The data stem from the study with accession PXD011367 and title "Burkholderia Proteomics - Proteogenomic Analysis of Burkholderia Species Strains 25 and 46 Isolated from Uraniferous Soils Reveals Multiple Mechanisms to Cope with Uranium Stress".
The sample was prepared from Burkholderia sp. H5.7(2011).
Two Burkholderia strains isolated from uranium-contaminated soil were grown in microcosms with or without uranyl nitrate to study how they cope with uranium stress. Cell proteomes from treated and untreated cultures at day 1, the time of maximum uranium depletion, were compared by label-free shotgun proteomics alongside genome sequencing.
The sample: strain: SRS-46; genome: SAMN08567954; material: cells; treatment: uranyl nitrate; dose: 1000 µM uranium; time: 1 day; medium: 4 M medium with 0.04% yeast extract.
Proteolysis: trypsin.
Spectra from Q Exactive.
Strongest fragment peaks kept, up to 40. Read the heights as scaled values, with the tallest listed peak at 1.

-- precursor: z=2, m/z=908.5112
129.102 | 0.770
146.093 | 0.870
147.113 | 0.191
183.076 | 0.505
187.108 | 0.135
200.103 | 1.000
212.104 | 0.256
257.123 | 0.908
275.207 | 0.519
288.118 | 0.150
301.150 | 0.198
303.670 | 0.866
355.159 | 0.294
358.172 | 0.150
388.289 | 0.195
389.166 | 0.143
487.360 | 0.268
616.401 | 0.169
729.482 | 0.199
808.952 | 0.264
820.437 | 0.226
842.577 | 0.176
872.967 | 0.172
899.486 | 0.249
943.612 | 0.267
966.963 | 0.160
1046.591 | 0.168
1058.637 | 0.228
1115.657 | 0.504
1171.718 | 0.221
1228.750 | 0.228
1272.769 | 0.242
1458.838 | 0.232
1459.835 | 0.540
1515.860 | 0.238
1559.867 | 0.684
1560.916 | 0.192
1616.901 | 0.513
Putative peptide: AQTGE(+57.02)TLDTLLEVIKK
P(correct): 0.70
Runners-up: AQTGETLD(+57.02)TLLEVIKK (0.15)
Localization is not certain.
Protein match: Bacterial DNA-binding family protein (hupB, A0A081V8L5)
Marked peaks under the best match:
129.102 | 0.770 [y1-H2O]
146.093 | 0.870 [?]
147.113 | 0.191 [y1]
183.076 | 0.505 [b2-NH3]
187.108 | 0.135 [?]
200.103 | 1.000 [b2]
212.104 | 0.256 [?]
257.123 | 0.908 [?]
275.207 | 0.519 [y2]
288.118 | 0.150 [int(E(+57.02)T)]
301.150 | 0.198 [b3]
303.670 | 0.866 [?]
355.159 | 0.294 [?]
358.172 | 0.150 [b4]
388.289 | 0.195 [y3]
389.166 | 0.143 [?]
487.360 | 0.268 [y4]
616.401 | 0.169 [y5]
729.482 | 0.199 [y6]
808.952 | 0.264 [y14++]
820.437 | 0.226 [?]
842.577 | 0.176 [y7]
872.967 | 0.172 [?]
899.486 | 0.249 [prec-H2O++]
943.612 | 0.267 [y8]
966.963 | 0.160 [?]
1046.591 | 0.168 [?]
1058.637 | 0.228 [y9]
1115.657 | 0.504 [?]
1171.718 | 0.221 [y10]
1228.750 | 0.228 [?]
1272.769 | 0.242 [y11]
1458.838 | 0.232 [y12]
1459.835 | 0.540 [?]
1515.860 | 0.238 [y13]
1559.867 | 0.684 [?]
1560.916 | 0.192 [?]
1616.901 | 0.513 [y14]